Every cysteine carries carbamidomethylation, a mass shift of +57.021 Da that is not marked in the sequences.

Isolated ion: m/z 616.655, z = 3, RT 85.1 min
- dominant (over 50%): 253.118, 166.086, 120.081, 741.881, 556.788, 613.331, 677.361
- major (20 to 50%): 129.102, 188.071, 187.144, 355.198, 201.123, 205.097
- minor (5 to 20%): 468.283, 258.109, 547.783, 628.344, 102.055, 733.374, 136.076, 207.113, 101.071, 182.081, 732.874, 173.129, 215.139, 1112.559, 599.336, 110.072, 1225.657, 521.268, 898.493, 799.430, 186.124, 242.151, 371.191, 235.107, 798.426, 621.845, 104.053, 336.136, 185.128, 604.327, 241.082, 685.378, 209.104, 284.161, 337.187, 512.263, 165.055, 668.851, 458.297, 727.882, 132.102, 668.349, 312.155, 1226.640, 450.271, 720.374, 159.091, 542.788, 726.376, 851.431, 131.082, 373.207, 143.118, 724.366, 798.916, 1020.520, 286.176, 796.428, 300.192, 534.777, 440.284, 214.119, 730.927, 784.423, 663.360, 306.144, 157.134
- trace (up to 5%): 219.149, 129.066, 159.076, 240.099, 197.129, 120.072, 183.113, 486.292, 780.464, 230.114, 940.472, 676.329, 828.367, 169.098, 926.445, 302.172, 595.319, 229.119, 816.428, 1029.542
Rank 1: KLDRDPASGTALQEISF
Est. probability: 99%
Modified residues: none; Matched intensity: 60%; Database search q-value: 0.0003; Species: Homo sapiens
Peaks accounted for:
* 101.071 = imm. Q
* 102.055 = imm. E
* 120.081 = imm. F
* 131.082 = internal-AS-CO
* 157.134 = internal-AL-CO
* 159.076 = internal-AS
* 166.086 = y1
* 169.098 = internal-PA
* 173.129 = internal-IS-CO
* 183.113 = internal-IS-H2O
* 185.128 = internal-AL
* 201.123 = internal-IS
* 229.119 = internal-LD
* 230.114 = internal-GTA
* 235.107 = y2-H2O
* 240.099 = internal-QE-H2O
* 242.151 = internal-LQ
* 253.118 = y2
* 258.109 = internal-QE
* 286.176 = internal-TAL
* 371.191 = internal-LQE
* 512.263 = b10-H2O^2
* 521.268 = b10^2
* 547.783 = b11-H2O^2
* 556.788 = b11^2
* 604.327 = b12-H2O^2
* 613.331 = b12^2
* 628.344 = b5
* 668.349 = b13-H2O^2
* 668.851 = b13-NH3^2
* 677.361 = b13^2
* 732.874 = b14-H2O^2
* 733.374 = b14-NH3^2
* 741.881 = b14^2
* 796.428 = b7
* 798.426 = b15^2
* 851.431 = y16-H2O^2
* 940.472 = b9
* 1112.559 = b11
* 1225.657 = b12

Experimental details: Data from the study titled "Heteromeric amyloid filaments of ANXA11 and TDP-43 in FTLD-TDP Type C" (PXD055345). The sample is from Homo sapiens. Recorded for this sample: material: prefrontal cortex, sarkosyl-insoluble filament extract; clinical group: FTLD-TDP type C; extract: sarkosyl-insoluble, chymotrypsin digest; fraction: 3. Proteins were subjected to digestion with chymotrypsin. How were the spectra acquired? On Q Exactive Plus, using HCD.